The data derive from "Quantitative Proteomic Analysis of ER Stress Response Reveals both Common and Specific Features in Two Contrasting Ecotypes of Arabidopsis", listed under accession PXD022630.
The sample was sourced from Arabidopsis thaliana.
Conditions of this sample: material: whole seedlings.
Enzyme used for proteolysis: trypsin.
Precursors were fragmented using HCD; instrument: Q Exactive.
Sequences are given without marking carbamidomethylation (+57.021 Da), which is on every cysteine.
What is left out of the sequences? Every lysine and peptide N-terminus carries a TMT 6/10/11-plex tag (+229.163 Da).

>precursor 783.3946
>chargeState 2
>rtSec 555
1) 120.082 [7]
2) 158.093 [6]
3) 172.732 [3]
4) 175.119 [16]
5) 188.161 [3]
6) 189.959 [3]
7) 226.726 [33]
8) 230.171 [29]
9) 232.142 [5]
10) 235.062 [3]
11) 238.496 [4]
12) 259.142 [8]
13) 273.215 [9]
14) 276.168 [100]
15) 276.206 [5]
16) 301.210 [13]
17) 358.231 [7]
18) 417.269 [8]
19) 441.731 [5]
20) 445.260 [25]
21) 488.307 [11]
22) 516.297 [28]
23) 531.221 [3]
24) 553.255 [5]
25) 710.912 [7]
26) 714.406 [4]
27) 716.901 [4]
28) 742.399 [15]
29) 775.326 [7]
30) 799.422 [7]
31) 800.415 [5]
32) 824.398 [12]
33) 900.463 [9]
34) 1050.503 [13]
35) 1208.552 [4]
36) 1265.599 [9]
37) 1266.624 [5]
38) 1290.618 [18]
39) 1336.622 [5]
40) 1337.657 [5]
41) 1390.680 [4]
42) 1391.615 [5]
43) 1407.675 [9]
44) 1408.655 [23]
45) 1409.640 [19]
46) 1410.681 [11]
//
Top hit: AGSAPEGTQFDTR
Estimated probability: 90%
Calculated monoisotopic mass: 1564.7684 Da
Mass error: +4.0 ppm
Share of listed intensity explained: 67%
Order not shown by the fragments: P5-E6, Q9-D11
Assignments: immonium F = 120.082; y1-17 = 158.093; y1 = 175.119; whole tag = 230.171; y2-17 = 259.142; a1 = 273.215; y2 = 276.168; b1 = 301.210; b2 = 358.231; a3 = 417.269; b3 = 445.260; a4 = 488.307; b4 = 516.297; a6 = 714.406; b6 = 742.399; b7 = 799.422; b7 13C = 800.415; y7 = 824.398; b8 = 900.463; y9 = 1050.503; y11 = 1208.552; y12 = 1265.599; b11 = 1290.618